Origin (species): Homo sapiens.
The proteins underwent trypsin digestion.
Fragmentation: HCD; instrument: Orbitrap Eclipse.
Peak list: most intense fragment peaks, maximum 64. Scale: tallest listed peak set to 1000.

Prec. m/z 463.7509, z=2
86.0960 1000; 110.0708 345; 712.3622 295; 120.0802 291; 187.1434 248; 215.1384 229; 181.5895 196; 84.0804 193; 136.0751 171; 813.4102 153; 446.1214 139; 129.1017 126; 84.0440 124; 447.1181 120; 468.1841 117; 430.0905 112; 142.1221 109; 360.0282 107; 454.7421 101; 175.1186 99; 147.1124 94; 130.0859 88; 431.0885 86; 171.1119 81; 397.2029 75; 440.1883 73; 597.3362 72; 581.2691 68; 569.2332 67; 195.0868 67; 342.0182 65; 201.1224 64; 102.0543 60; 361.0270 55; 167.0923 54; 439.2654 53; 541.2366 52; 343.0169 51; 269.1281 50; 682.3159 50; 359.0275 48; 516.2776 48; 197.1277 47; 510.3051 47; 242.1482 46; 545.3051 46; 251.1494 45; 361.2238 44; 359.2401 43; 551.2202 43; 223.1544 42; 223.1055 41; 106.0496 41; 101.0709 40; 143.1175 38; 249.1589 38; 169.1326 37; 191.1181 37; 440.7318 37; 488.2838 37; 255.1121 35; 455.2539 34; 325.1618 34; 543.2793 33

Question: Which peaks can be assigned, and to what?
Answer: y4 (439.2654), y5 +A (510.3051), y6 +S (597.3362), y7 +D (712.3622), y8 +T (813.4102), b2 +IT (215.1384), b7 (682.3159), b2-H2O (197.1277), a2 (187.1434), prec-H2O^2 (454.7421), int. GH-CO (167.0923), int. GH (195.0868), int. HI-CO (223.1544), int. HI (251.1494), L/I immonium (86.0960), H immonium (110.0708)

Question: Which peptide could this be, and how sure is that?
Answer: ITDSAGHIL
Confidence in the match: firm, 99%

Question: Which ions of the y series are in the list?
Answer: y4, y5, y6, y7 and y8.

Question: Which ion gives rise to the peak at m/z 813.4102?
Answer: m/z 813.4102 is identified as y8, representing the last 8 residues (TDSAGHIL), charge 1+.

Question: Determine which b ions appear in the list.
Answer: b2 and b7.

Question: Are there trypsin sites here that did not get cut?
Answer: Zero.